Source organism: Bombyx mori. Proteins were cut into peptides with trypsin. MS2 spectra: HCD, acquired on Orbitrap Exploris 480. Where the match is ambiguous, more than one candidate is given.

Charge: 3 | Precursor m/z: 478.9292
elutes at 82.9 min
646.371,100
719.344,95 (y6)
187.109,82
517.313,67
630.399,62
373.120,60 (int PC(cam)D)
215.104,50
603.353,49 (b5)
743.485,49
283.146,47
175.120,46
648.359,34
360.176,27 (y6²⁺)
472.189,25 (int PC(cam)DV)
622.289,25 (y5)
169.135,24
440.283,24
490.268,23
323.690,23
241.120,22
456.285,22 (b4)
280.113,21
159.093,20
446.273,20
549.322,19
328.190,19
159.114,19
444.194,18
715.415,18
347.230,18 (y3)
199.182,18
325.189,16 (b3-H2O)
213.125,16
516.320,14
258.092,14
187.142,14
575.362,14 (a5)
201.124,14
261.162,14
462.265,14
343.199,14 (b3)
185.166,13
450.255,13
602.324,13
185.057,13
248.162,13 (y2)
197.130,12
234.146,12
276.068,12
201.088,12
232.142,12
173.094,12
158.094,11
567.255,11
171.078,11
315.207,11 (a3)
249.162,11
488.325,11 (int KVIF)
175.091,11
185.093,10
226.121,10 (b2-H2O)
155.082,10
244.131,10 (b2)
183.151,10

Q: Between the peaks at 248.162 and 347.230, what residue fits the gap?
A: It works out to 99.068, which fits valine (V) (residue mass 99.068).

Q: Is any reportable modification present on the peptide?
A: Yes, it has carbamidomethylation on C8.

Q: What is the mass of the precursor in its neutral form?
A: The expression (m/z − 1.00728) × 3 evaluates to 1433.766 Da.

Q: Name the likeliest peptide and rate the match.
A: {"DKVIFIPC(cam)DVTK": 0.99}

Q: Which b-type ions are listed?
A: b2, b3, b4 and b5.